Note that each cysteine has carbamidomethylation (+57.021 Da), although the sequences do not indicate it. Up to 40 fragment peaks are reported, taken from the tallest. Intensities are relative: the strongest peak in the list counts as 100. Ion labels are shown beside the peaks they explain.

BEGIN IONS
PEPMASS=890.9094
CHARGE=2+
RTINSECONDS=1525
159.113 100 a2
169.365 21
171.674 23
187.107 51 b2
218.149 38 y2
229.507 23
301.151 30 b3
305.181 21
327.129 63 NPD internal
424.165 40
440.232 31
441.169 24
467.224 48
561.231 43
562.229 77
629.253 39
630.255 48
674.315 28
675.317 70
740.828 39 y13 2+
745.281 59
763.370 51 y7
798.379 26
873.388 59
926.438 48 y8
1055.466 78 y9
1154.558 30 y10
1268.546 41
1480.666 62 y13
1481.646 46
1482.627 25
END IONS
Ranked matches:
1. SVNPDNVEYGEEMVAK - 0.90
Mods: none | Chemical formula: C75H117N19O29S | Backbone bonds with an ion: 7 of 15 | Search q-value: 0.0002 | Precursor neutral mass: 1779.804 Da | Peptide ends: one end was not made by the enzyme | Stretches of unproven order: S1-V2, P4-N6, G10-V14, A15-K16

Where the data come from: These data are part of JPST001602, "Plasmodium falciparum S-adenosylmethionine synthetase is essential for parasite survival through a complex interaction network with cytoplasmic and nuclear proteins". Experimental condition: organism: Plasmodium falciparum; strain: NF54; extract: streptavidin pull-down of biotinylated proteins; method: nanoLC-MS/MS Orbitrap Exploris 480 DDA positive mode. Proteolytic enzyme: trypsin. Method used for fragmentation: HCD.